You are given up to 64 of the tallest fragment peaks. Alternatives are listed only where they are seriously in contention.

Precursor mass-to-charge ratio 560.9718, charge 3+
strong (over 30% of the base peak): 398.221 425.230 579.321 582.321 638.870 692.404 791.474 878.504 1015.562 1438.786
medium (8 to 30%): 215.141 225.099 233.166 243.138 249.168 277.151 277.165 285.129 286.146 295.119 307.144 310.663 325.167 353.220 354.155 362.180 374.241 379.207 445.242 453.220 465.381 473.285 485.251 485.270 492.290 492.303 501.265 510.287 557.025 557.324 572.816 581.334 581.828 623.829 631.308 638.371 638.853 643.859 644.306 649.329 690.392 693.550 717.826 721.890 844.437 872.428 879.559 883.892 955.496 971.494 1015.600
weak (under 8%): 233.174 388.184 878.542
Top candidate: ELYIFHSVLSLFGR [near certain, 99%]
Modified residues: none; Elemental formula: C81H121N19O20; Monoisotopic mass: 1679.9035 Da; Intensity explained: 51%; Backbone bonds with an ion: 8 of 13; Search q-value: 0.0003; Measured neutral mass: 1679.894 Da
Assignments: y3+ (379.207) | y4+ (492.290) | y5+ (579.321) | y6+ (692.404) | y7+ (791.474) | y8+ (878.504) | y9+ (1015.562) | y12+ (1438.786) | y3-NH3+ (362.180) | y10-H2O++ (572.816) | b3-H2O+ (388.184) | b4-H2O+ (501.265) | b7-H2O+ (872.428) | b8-H2O+ (971.494) | a2+ (215.141) | internal-HS (225.099) | internal-LY (277.151) | internal-IFHS (485.251)

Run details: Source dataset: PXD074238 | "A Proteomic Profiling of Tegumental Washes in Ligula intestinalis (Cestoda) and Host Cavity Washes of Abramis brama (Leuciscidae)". Digestion was done with trypsin. Source instrument: timsTOF Pro.